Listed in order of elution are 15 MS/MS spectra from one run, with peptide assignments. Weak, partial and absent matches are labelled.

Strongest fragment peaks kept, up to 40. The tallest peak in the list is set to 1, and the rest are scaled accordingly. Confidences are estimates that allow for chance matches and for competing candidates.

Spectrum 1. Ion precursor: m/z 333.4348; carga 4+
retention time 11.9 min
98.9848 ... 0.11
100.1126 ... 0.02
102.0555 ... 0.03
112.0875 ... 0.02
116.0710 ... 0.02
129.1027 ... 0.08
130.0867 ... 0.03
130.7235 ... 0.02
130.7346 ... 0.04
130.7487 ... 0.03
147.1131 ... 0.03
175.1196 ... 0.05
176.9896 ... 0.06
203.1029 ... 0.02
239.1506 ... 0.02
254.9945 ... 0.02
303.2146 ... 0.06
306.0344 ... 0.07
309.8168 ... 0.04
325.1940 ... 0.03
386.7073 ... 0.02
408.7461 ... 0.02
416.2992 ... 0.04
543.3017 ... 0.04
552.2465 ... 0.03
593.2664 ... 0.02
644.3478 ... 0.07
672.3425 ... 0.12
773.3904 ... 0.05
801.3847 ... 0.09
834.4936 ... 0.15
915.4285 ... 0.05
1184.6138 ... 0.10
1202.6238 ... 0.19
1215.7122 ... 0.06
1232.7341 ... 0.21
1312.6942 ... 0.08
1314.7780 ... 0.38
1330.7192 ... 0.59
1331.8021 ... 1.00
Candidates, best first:
* RRTEEENLRK: fairly high
Fragment annotation:
y1: 147.11
y2: 303.21
y3: 416.30
b4: 543.30
b5: 672.34
b6: 801.38
b7: 915.43
b9: 1184.61
y1-H2O: 129.10
y1-NH3: 130.09
a5: 644.35
a6: 773.39
precursor: 1330.72
immonium E: 102.06
immonium R-NH3: 112.09

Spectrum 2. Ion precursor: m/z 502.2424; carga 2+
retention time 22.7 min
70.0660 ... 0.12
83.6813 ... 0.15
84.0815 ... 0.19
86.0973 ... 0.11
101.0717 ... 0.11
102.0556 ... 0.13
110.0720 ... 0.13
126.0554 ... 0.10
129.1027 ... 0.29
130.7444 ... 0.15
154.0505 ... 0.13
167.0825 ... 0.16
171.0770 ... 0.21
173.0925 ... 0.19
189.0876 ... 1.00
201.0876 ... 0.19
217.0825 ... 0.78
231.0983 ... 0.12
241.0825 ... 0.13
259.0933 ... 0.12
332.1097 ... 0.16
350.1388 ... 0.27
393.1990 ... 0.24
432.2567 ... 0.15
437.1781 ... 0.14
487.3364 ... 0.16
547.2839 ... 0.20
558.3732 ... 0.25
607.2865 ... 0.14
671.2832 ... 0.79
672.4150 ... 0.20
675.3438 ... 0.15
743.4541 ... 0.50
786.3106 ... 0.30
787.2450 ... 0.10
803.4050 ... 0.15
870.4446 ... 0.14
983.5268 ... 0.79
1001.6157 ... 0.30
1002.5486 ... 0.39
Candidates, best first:
* AEQQDSGRL: fairly high
Fragment annotation:
y4: 432.26
y5: 547.28
y6: 675.34
y7: 803.41
b2: 201.09
y7-H2O 2+: 393.20
a2: 173.09
immonium L/I: 86.10
immonium Q: 101.07
immonium E: 102.06
Likely interfering peptide: EEANAARKL (2+, m/z 501.27): b2 259.09, y4 487.34, y5 558.37, y6 672.42, y7 743.45, b8 870.44

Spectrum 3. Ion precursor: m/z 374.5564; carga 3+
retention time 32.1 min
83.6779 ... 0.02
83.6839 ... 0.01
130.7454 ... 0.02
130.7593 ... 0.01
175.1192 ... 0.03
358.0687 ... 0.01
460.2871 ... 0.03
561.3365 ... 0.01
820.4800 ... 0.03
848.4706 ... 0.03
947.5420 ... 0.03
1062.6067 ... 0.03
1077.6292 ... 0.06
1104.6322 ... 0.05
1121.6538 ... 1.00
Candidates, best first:
* RRFTTSVVR: fairly high
Fragment annotation:
y1: 175.12
b3: 460.29
b4: 561.34
b7: 848.47
b8: 947.54
a7: 820.48
precursor: 1121.65

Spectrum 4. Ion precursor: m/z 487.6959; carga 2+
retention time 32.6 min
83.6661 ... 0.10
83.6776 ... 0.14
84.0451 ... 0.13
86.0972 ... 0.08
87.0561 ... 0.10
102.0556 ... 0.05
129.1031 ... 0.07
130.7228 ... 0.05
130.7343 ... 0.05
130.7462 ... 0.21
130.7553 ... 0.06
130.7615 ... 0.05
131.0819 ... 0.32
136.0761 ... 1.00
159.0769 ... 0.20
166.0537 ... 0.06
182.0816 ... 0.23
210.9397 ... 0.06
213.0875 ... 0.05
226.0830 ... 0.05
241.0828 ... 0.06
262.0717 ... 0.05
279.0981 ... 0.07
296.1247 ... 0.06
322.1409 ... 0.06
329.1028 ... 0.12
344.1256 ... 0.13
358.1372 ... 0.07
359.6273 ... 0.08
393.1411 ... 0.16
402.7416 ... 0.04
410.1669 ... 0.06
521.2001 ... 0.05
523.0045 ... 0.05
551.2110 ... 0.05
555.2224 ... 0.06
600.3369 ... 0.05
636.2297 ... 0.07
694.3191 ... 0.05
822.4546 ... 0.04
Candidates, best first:
* SAYGGDQNY: high
Fragment annotation:
y1: 182.08
y2: 296.12
b2: 159.08
b3: 322.14
b6: 551.21
y2-NH3: 279.10
y4-H2O: 521.20
y6-NH3: 636.23
a2: 131.08
int(DQN): 358.14
int(YGGD): 393.14
immonium Q-NH3: 84.05
immonium N: 87.06
immonium Y: 136.08

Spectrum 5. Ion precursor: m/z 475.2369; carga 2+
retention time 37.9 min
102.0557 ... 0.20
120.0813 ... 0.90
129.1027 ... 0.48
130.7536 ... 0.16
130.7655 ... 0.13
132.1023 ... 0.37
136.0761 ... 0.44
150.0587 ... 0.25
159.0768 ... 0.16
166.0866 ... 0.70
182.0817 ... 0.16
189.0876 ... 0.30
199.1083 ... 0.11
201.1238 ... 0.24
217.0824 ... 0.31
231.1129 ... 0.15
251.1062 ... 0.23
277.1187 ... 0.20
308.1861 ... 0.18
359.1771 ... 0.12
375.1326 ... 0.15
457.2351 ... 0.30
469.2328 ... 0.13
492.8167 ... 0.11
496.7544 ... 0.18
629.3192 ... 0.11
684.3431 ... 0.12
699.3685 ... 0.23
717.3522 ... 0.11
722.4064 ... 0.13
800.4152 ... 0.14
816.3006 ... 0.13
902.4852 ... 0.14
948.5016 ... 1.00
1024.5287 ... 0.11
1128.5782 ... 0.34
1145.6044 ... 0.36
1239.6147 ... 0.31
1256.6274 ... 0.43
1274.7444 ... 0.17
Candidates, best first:
* KETPSGVTM: medium
* TVAEINATM: very low
Another sequence also explains some of the peaks.
Fragment annotation for the leading candidate:
y1: 150.06
y2: 251.11
b7: 699.37
b8: 800.42
immonium E: 102.06

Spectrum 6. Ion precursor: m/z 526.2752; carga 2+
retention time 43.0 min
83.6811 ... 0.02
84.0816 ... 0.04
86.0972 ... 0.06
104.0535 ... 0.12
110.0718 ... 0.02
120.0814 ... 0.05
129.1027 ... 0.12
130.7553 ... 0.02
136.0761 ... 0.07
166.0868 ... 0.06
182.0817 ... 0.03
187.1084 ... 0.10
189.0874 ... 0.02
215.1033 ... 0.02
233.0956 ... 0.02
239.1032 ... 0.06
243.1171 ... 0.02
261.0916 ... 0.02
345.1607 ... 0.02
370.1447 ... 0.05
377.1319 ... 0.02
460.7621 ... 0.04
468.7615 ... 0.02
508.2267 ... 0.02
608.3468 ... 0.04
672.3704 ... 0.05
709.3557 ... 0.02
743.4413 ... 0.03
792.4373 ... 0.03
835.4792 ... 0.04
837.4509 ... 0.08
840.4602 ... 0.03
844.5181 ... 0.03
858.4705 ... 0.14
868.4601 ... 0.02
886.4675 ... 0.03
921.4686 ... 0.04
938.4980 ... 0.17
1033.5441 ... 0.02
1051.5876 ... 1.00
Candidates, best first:
* DVKDKNSVF: fairly high
Fragment annotation:
y1: 166.09
y6: 709.36
y7: 837.45
y8 2+: 468.76
b2: 215.10
b8: 886.47
b8-H2O: 868.46
a2: 187.11
a8: 858.47
immonium K-NH3: 84.08
immonium F: 120.08

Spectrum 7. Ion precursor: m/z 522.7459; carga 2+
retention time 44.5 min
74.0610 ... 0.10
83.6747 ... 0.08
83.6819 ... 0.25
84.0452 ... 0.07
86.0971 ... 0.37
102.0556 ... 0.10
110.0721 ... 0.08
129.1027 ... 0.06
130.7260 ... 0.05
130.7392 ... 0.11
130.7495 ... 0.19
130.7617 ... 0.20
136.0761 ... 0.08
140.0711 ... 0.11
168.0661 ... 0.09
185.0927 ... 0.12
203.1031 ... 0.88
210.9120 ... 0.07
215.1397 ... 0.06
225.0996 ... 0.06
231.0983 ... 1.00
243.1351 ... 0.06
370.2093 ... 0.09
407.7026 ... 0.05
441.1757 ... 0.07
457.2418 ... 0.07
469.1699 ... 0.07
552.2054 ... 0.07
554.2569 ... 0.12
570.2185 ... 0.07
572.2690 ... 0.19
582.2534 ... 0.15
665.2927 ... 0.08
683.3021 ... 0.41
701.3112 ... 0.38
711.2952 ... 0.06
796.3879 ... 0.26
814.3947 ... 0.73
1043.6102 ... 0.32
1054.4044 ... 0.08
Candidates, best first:
* TEIEDSHTL: high
Fragment annotation:
y3: 370.21
y4: 457.24
y5: 572.27
y6: 701.31
y7: 814.39
y7 2+: 407.70
b2: 231.10
y2-H2O: 215.14
y5-H2O: 554.26
y6-H2O: 683.30
y7-H2O: 796.39
a1: 74.06
a2: 203.10
int(SH): 225.10
int(EI): 243.14
int(DSHT): 441.18
int(EDSH): 469.17
immonium E-H2O: 84.05
immonium L/I: 86.10
immonium E: 102.06
immonium H: 110.07

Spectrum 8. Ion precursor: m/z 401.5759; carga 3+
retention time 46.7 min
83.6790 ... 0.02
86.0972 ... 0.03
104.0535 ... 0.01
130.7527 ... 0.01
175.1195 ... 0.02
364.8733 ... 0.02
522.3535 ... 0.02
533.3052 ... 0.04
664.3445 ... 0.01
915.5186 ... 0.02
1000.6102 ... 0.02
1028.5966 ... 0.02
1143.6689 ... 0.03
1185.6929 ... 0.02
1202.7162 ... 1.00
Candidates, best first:
* RRILMGSTLR: fairly high
Fragment annotation:
y1: 175.12
y5: 533.31
y6: 664.34
b8: 915.52
b9: 1028.60
b4-NH3: 522.35
a9: 1000.61
precursor: 1202.72
immonium L/I: 86.10
immonium M: 104.05

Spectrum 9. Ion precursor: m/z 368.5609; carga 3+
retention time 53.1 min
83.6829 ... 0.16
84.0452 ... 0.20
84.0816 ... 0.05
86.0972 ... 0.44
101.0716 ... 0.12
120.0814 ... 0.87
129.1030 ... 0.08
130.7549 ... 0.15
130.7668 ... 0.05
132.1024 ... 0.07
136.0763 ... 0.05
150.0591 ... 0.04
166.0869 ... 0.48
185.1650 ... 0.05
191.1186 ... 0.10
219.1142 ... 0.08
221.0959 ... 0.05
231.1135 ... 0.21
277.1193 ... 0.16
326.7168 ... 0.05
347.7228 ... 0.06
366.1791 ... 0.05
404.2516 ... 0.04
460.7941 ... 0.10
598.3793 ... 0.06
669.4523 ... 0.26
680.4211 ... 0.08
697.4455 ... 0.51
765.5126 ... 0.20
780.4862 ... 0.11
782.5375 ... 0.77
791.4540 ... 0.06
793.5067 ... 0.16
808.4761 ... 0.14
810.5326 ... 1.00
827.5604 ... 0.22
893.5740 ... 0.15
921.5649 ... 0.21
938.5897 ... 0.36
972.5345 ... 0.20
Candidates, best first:
* KRKGQVIQF: high
Fragment annotation:
y1: 166.09
b5: 598.38
b6: 697.45
b7: 810.53
b8: 938.59
y2-NH3: 277.12
b6-NH3: 680.42
b7-NH3: 793.51
b8-NH3: 921.56
b8-H2O 2+: 460.79
a6: 669.45
a7: 782.54
immonium Q-NH3: 84.05
immonium K-NH3: 84.08
immonium L/I: 86.10
immonium Q: 101.07
immonium F: 120.08

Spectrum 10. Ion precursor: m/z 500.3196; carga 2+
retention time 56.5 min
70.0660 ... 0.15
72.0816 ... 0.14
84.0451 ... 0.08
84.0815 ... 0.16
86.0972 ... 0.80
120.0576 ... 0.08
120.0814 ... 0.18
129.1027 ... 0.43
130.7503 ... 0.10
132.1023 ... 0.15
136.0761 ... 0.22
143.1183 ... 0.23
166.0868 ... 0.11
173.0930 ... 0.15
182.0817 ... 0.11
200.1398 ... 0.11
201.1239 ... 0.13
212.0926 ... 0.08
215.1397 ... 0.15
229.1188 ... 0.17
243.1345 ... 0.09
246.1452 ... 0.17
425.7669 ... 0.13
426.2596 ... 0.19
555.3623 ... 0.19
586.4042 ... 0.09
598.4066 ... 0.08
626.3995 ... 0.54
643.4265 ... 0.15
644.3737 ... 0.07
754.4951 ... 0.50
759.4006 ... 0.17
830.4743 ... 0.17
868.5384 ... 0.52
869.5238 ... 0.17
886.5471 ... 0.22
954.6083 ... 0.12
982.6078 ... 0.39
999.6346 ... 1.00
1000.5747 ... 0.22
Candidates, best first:
* ARTLLAKNL: fairly high
Fragment annotation:
y1: 132.10
y2: 246.15
b5: 555.36
b6: 626.40
b7: 754.50
b8: 868.54
y2-NH3: 229.12
b8-H2O 2+: 425.77
b8-NH3 2+: 426.26
a6: 598.41
precursor: 999.63
immonium K-NH3: 84.08
immonium L/I: 86.10

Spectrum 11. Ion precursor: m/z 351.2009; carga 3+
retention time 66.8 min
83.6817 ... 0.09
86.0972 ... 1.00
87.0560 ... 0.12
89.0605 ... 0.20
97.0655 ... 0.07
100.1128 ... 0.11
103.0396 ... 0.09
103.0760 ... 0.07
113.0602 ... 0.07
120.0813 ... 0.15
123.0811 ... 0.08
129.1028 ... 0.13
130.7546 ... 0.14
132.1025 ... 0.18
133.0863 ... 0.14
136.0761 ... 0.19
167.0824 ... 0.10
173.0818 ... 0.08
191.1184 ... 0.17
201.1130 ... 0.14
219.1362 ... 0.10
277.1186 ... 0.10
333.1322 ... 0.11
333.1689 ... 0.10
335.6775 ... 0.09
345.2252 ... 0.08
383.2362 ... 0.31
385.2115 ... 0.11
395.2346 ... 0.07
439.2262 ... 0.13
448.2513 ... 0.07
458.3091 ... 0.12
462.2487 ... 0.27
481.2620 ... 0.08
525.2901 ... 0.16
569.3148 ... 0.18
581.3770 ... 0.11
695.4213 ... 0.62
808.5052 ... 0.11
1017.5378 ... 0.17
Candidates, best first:
* NELNAHIKL: fairly high
Fragment annotation:
y1: 132.10
y5: 581.38
y6: 695.42
y7: 808.51
a1: 87.06
immonium L/I: 86.10

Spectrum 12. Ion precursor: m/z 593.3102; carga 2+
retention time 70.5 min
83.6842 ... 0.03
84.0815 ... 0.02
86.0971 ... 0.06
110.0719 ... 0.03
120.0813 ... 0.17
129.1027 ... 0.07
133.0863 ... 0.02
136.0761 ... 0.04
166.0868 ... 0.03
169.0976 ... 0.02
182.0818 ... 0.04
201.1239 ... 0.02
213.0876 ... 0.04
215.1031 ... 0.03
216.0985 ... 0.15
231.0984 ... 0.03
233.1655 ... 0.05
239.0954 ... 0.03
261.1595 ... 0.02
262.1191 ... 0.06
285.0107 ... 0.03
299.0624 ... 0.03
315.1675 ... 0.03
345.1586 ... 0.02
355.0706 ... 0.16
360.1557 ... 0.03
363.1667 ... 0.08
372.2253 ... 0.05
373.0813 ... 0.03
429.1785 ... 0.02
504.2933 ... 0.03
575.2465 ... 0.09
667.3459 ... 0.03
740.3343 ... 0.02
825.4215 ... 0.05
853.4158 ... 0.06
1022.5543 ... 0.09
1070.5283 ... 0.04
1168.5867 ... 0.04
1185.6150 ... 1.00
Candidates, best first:
* GRVGFFPRSY: low
Fragment annotation:
y1: 182.08
precursor: 1185.62
immonium F: 120.08
immonium Y: 136.08

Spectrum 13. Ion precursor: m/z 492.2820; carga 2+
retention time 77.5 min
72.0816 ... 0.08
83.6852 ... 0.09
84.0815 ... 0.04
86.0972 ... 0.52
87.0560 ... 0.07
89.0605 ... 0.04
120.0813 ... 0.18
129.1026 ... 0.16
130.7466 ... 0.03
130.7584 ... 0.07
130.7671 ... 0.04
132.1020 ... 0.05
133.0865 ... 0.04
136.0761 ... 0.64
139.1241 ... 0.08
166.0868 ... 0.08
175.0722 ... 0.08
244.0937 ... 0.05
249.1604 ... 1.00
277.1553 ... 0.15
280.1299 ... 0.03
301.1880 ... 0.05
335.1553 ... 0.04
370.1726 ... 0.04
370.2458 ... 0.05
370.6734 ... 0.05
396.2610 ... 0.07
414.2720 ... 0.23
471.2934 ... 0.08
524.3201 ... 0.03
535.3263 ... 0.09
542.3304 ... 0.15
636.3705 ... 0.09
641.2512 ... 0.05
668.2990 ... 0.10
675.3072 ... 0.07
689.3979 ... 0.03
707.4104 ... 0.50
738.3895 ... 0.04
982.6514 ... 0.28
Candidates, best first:
* YIATKIGAF: high
Fragment annotation:
y1: 166.09
y5: 535.33
y6: 636.37
y7: 707.41
b2: 277.16
y7-H2O: 689.40
a2: 249.16
int(ATK): 301.19
int(KIGA): 370.25
int(IATK): 414.27
immonium K-NH3: 84.08
immonium L/I: 86.10
immonium F: 120.08
immonium Y: 136.08

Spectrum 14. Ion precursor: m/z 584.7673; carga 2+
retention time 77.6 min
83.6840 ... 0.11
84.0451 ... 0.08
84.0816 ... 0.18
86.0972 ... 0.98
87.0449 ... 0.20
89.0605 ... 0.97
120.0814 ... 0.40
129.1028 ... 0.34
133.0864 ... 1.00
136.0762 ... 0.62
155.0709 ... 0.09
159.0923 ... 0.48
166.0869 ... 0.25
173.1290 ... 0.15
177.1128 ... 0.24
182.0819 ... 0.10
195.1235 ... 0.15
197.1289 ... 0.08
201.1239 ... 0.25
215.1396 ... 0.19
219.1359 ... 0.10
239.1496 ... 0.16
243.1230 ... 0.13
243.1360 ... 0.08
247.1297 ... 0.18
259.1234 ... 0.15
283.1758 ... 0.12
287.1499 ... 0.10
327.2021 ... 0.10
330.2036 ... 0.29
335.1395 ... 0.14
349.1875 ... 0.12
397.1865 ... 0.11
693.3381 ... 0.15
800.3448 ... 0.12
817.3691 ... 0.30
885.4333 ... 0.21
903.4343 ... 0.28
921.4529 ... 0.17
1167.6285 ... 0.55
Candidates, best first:
* KESQETNWF: fairly high
Fragment annotation:
y1: 166.09
b7: 817.37
b7-NH3: 800.34
immonium E-H2O: 84.05
immonium K-NH3: 84.08
immonium F: 120.08
immonium W: 159.09

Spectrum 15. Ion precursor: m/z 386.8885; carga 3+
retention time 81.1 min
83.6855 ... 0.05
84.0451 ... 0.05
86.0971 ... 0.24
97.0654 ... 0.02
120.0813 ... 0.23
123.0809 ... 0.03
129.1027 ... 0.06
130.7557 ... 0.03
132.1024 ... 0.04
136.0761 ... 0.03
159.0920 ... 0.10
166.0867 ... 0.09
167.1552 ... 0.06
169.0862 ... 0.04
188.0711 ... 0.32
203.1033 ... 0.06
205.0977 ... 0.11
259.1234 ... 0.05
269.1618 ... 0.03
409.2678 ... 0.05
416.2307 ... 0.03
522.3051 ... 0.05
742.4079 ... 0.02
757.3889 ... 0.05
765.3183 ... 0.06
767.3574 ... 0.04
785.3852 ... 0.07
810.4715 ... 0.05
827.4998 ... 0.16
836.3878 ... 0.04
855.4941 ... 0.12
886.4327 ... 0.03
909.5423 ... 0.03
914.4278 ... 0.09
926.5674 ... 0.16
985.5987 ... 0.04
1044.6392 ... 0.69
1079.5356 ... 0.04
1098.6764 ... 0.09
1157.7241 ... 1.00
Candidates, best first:
* KEGKIEGIVW: fairly high
Fragment annotation:
y1: 205.10
b7: 742.41
b8: 855.49
a8: 827.50
immonium E-H2O: 84.05
immonium L/I: 86.10
immonium W: 159.09

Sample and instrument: The sample is from Homo sapiens. Conditions of this sample: material: xenograft tumor from NSG mouse; clinical group: acute myeloid leukemia; extract: MHC class I peptides. Take into account that no protease digestion was applied to these peptides. Spectrometer: Q Exactive HF.